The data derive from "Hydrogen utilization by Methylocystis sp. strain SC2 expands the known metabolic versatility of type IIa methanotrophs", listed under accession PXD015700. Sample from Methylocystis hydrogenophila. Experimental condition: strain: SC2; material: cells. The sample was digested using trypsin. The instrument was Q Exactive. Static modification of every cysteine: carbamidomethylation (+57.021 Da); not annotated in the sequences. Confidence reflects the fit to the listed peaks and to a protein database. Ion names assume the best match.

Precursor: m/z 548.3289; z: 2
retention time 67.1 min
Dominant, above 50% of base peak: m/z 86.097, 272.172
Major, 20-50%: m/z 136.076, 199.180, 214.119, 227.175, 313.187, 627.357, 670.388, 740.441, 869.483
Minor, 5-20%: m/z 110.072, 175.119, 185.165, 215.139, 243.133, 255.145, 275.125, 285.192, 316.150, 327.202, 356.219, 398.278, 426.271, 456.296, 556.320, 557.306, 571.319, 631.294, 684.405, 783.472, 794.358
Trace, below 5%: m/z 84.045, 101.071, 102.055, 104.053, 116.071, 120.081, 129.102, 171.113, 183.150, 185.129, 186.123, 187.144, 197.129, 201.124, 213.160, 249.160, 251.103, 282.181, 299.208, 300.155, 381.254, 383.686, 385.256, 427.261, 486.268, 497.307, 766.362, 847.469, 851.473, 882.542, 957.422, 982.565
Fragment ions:
- 84.045: immonium E-18
- 86.097: immonium L/I
- 102.055: immonium E
- 175.119: y1
- 185.129: internal LA
- 199.180: a2
- 215.139: internal LE-28
- 227.175: b2
- 243.133: internal LE
- 255.145: y2-17
- 272.172: y2
- 356.219: b3
- 385.256: y3
- 556.320: y5
- 627.357: y6
- 740.441: y7
- 851.473: y8-18
- 869.483: y8
- 982.565: y9
Possible peptides:
  ILELAGNIPR [99%]
Modifications: none
Chemical formula: C49H86N14O14
Theoretical neutral mass: 1094.6448 Da
Error: -1.4 ppm
Bonds covered: 8 of 9
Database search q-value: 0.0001
Order not shown by the fragments: G6-N7